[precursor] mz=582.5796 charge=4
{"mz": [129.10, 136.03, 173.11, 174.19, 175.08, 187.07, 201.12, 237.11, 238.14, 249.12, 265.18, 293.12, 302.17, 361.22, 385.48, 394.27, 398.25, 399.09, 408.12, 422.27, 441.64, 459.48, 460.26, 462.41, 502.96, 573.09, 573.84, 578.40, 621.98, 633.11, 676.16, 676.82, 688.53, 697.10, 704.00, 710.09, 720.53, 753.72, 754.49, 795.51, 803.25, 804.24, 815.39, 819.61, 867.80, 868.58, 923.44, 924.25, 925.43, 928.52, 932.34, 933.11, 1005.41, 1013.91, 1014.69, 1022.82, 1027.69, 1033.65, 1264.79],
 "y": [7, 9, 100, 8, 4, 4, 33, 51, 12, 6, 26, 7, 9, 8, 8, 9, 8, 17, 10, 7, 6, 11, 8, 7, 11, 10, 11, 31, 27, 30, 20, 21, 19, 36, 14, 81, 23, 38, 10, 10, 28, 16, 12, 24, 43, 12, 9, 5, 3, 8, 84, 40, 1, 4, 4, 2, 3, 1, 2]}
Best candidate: SLTYEEVLQELVKHKELLR [near certain, 99%]
PTMs: none | Molecular formula: C105H175N27O32 | Precursor mass error: -0.2 ppm | Bond coverage: 11 of 18 | Neutral mass: 2326.289 Da | Order taken from the database: S1-L2, E10-L11, H14-R19
Fragment matches: 136.03 immonium Y, 173.11 a2, 201.12 b2, 302.17 b3, 398.25 y6^2, 422.27 y10^3, 462.41 y7^2, 578.40 precursor-H2O^4, 621.98 y15^3, 633.11 y10^2, 676.16 y16^3, 697.10 y11^2, 710.09 y17^3, 753.72 y12^2, 795.51 y6, 803.25 y13^2, 867.80 y14^2, 923.44 y7, 924.25 y7 iso1, 932.34 y15^2, 1013.91 y16^2, 1022.82 y8, 1264.79 y10

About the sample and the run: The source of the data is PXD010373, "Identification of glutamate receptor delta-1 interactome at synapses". Derived from Mus musculus. Conditions of this sample: strain: Swiss; material: brain synaptic membrane fraction; time: postnatal day 15; extract: immunoprecipitation, on-bead tryptic digest. Proteolysis was carried out with trypsin. Note that the data were acquired on Orbitrap Fusion Lumos with HCD fragmentation. Low-resolution MS/MS; allow 0.5 m/z on fragment masses.